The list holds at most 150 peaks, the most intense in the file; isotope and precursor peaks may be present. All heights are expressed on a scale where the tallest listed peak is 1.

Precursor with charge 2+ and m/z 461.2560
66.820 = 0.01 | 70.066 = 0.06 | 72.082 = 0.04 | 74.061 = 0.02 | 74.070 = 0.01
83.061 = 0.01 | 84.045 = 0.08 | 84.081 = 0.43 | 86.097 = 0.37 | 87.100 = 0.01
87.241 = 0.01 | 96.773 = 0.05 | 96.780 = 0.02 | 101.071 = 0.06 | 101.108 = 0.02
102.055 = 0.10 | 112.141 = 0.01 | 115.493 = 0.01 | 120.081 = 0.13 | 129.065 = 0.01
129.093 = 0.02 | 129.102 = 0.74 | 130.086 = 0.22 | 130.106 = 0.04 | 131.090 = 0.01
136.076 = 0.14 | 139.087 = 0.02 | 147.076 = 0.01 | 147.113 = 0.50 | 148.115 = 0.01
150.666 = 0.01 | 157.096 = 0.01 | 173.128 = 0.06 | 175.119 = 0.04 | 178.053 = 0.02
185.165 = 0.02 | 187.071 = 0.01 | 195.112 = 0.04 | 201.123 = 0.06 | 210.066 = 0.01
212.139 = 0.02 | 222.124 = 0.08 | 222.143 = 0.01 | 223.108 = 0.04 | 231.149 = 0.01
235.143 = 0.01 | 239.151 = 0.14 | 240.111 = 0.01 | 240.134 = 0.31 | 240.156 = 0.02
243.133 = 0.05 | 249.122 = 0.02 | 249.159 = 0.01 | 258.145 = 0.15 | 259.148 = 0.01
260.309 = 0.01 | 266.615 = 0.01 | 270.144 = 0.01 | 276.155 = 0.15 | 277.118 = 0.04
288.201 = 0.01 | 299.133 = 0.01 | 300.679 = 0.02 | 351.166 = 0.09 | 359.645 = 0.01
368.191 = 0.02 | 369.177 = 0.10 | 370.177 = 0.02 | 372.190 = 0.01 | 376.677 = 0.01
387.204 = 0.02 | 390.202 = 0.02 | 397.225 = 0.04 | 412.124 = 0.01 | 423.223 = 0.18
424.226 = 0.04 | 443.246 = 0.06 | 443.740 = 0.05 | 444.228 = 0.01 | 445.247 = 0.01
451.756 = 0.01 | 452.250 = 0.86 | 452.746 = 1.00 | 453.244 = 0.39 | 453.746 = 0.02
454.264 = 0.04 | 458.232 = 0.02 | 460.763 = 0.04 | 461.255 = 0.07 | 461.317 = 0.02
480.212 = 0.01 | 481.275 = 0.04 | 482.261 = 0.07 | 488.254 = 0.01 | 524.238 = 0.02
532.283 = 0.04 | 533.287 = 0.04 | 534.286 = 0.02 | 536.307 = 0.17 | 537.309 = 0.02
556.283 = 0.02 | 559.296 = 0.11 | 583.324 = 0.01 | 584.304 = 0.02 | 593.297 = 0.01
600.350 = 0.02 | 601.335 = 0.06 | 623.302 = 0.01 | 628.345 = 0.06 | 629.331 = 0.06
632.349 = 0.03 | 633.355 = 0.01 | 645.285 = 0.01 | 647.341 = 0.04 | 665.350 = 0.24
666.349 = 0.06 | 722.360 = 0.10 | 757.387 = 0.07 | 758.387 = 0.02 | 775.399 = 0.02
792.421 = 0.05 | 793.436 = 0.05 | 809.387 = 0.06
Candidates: {"QKELFEK": "99%"}
Mods: none
Elemental formula: C42H68N10O13
Precursor error: +0.8 ppm
Share of listed intensity explained: 77%
Bond coverage: 6 of 6
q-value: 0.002
Order taken from the database: none
What each peak is: [(84.045, "E-H2O immonium"), (84.081, "K-NH3 immonium"), (86.097, "L/I immonium"), (87.100, "L/I immonium+i"), (101.071, "a1"), (101.108, "K immonium"), (102.055, "E immonium"), (120.081, "F immonium"), (129.102, "y1-H2O"), (130.086, "y1-NH3"), (130.106, "y1-H2O+i"), (131.090, "y1-NH3+i"), (147.113, "y1"), (148.115, "y1+i"), (239.151, "b2-H2O"), (240.134, "b2-NH3"), (240.156, "b2-H2O+i"), (243.133, "internal EL"), (249.122, "internal FE-CO"), (258.145, "y2-H2O"), (259.148, "y2-H2O+i"), (276.155, "y2"), (277.118, "internal FE"), (368.191, "b3-H2O"), (369.177, "b3-NH3"), (370.177, "b3-NH3+i"), (372.190, "internal ELF-H2O"), (390.202, "internal ELF"), (397.225, "y6(2+)"), (423.223, "y3"), (424.226, "y3+i"), (452.250, "precursor-H2O(2+)"), (452.746, "precursor-NH3(2+)"), (453.244, "precursor-NH3(2+)+i"), (453.746, "precursor-NH3(2+)+2i"), (461.255, "precursor(2+)"), (481.275, "b4-H2O"), (482.261, "b4-NH3"), (536.307, "y4"), (537.309, "y4+i"), (628.345, "b5-H2O"), (629.331, "b5-NH3"), (647.341, "y5-H2O"), (665.350, "y5"), (666.349, "y5+i"), (757.387, "b6-H2O"), (758.387, "b6-H2O+i"), (775.399, "b6")]

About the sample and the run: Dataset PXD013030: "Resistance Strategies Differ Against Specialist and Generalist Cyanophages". Sample details: organism: Synechococcus; treatment: cyanophage infection. Proteolytic enzyme: trypsin. Instrument used: Q Exactive. Fragmentation used: HCD.